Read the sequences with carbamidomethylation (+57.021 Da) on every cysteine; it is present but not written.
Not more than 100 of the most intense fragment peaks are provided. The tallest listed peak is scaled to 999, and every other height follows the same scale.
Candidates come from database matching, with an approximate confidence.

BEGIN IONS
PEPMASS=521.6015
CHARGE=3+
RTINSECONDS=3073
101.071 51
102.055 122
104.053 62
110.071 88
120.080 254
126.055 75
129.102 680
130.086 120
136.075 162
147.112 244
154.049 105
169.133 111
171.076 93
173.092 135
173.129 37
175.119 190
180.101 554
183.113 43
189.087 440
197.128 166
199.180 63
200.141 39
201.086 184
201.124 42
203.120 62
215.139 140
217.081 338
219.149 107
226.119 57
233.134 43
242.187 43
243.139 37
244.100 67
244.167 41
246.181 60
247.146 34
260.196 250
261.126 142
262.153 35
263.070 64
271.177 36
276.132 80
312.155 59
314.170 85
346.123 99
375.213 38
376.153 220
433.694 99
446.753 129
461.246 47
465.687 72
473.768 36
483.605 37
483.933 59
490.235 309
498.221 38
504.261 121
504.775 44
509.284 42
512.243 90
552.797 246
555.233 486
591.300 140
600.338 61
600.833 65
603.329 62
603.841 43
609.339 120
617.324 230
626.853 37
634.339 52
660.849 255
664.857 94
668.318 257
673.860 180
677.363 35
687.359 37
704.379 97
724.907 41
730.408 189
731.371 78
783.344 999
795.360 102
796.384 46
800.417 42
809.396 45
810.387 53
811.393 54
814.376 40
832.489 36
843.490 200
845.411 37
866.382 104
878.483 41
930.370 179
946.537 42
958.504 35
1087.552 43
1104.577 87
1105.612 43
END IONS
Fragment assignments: 147.112 (y(1)), 260.196 (y(2)), 504.261 (y(4)), 591.300 (y(5)), 704.379 (y(6)), 832.489 (y(7)), 473.768 (y(8)²⁺), 509.284 (y(9)²⁺), 1104.577 (y(10)), 552.797 (y(10)²⁺), 609.339 (y(11)²⁺), 673.860 (y(12)²⁺), 217.081 (b(2)), 346.123 (b(3)), 129.102 (y(1)-H2O), 130.086 (y(1)-NH3), 242.187 (y(2)-H2O), 687.359 (y(6)-NH3), 1087.552 (y(10)-NH3), 600.338 (y(11)-H2O²⁺), 600.833 (y(11)-NH3²⁺), 664.857 (y(12)-H2O²⁺), 189.087 (a(2)), 102.055 (imm. E)
Best candidate: SEEISANKISEDLK - confident, 99%
Mods: none; Molecular formula: C65H111N17O27; Monoisotopic mass: 1561.7835 Da; Mass error: -0.6 ppm; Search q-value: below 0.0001
Probable second peptide in the scan: LM(ox)DIGCYR (2+, m/z 522.23): 175.119 (y(1)), 261.126 (b(2)), 376.153 (b(3)), 555.233 (y(4)), 668.318 (y(5)), 783.344 (y(6))

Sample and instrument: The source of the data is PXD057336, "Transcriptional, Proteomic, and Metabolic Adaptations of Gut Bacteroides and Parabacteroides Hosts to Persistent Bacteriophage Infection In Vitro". The digestion used trypsin. Acquired on Orbitrap Exploris 480 with HCD.